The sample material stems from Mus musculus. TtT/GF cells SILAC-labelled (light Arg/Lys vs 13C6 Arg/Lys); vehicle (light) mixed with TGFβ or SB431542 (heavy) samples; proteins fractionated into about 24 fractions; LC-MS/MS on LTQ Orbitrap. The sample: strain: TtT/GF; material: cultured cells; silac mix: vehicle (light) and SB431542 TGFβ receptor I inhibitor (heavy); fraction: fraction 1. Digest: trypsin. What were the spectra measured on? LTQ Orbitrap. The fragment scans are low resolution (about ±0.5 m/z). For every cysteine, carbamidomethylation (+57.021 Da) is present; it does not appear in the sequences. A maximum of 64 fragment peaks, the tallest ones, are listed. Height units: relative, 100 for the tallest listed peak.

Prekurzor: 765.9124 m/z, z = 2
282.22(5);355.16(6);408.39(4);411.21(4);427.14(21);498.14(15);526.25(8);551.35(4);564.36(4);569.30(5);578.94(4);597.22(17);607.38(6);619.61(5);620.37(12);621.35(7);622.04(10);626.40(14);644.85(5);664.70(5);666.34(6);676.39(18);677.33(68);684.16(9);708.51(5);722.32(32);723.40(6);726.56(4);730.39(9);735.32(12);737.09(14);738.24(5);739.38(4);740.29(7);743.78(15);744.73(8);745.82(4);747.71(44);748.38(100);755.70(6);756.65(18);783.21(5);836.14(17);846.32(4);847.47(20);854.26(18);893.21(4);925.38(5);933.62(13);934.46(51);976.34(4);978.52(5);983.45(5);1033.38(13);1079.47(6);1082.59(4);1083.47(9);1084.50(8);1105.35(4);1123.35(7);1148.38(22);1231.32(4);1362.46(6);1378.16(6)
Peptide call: APDVDVSVAGPDAALK(+6.02) 99%
Mods: a heavy SILAC label on K16 | Elemental formula: C60[13C]6H109N17O24 | Calculated monoisotopic mass: 1529.8033 Da | Mass error: +4.6 ppm | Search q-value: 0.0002 | Source protein: AHNAK nucleoprotein (Ahnak, E9Q616) | Position in protein: 4837-4852 | Taxon: Mus musculus
Fragment assignments:
* 620.37 = y6+
* 677.33 = y7+
* 748.38 = y8+
* 847.47 = y9+
* 934.46 = y10+
* 498.14 = b5+
* 597.22 = b6+
* 684.16 = b7+
* 783.21 = b8+
* 854.26 = b9+
* 1123.35 = b12+
* 666.34 = b7-H2O+
* 355.16 = a4+
* 569.30 = a6+
* 730.39 = y8-H2O+ or y15++
* 756.65 = prec-H2O++